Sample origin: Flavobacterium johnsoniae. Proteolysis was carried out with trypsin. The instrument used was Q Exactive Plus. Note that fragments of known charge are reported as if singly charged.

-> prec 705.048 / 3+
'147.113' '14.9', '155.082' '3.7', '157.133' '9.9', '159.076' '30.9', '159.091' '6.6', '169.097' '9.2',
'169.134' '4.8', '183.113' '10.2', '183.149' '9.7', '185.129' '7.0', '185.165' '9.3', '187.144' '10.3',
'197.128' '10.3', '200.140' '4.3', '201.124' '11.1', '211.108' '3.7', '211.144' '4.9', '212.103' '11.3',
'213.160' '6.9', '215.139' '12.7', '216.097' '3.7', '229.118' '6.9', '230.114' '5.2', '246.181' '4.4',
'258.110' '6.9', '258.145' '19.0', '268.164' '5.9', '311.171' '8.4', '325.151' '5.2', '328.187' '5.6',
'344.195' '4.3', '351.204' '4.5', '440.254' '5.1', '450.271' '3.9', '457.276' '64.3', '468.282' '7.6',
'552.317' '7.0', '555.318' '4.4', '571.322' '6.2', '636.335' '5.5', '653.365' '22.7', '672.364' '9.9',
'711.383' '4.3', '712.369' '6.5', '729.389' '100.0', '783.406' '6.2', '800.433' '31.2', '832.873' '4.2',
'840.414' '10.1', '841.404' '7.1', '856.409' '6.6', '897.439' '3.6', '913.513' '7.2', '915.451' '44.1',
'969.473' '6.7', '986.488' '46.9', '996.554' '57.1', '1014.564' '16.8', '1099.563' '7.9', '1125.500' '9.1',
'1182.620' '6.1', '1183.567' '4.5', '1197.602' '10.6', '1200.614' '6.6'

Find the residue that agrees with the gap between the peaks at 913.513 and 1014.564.
The separation is 101.051, consistent with threonine (T) at residue mass 101.048.

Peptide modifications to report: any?
Yes. Modification(s): carbamidomethylation on E13.

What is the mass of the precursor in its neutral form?
2112.122 Da; that is (m/z − 1.00728) times 3.

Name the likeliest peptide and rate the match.
APVTVANFITLAE[Carbamidomethyl]GTNPNVK, very likely, 90%

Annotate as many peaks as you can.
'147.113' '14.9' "y1", '155.082' '3.7' "unknown", '157.133' '9.9' "LA-CO internal", '159.076' '30.9' "GT internal", '159.091' '6.6' "unknown", '169.097' '9.2' "b2",
'169.134' '4.8' "PV-CO internal", '183.113' '10.2' "VT-H2O internal", '183.149' '9.7' "unknown", '185.129' '7.0' "LA internal", '185.165' '9.3' "unknown", '187.144' '10.3' "IT-CO internal",
'197.128' '10.3' "PV internal", '200.140' '4.3' "unknown", '201.124' '11.1' "VT internal", '211.108' '3.7' "unknown", '211.144' '4.9' "unknown", '212.103' '11.3' "NP internal",
'213.160' '6.9' "unknown", '215.139' '12.7' "IT internal", '216.097' '3.7' "TN internal", '229.118' '6.9' "unknown", '230.114' '5.2' "AE[Carbamidomethyl]-CO internal", '246.181' '4.4' "y2",
'258.110' '6.9' "AE[Carbamidomethyl] internal", '258.145' '19.0' "unknown", '268.164' '5.9' "b3", '311.171' '8.4' "PNV internal", '325.151' '5.2' "unknown", '328.187' '5.6' "unknown",
'344.195' '4.3' "unknown", '351.204' '4.5' "b4-H2O", '440.254' '5.1' "y4-NH3", '450.271' '3.9' "b5-H2O", '457.276' '64.3' "y4", '468.282' '7.6' "b5",
'552.317' '7.0' "unknown", '555.318' '4.4' "unknown", '571.322' '6.2' "y5", '636.335' '5.5' "b7-NH3", '653.365' '22.7' "b7", '672.364' '9.9' "y6",
'711.383' '4.3' "y7-H2O", '712.369' '6.5' "y7-NH3", '729.389' '100.0' "y7", '783.406' '6.2' "b8-NH3", '800.433' '31.2' "b8", '832.873' '4.2' "unknown",
'840.414' '10.1' "unknown", '841.404' '7.1' "unknown", '856.409' '6.6' "unknown", '897.439' '3.6' "y8-H2O", '913.513' '7.2' "b9", '915.451' '44.1' "y8",
'969.473' '6.7' "y9-NH3", '986.488' '46.9' "y9", '996.554' '57.1' "b10-H2O", '1014.564' '16.8' "b10", '1099.563' '7.9' "y10", '1125.500' '9.1' "unknown",
'1182.620' '6.1' "y11-H2O", '1183.567' '4.5' "unknown", '1197.602' '10.6' "unknown", '1200.614' '6.6' "y11"

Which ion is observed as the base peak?
m/z 729.389 corresponds to y7, i.e. the last 7 residues (GTNPNVK), charge 1+.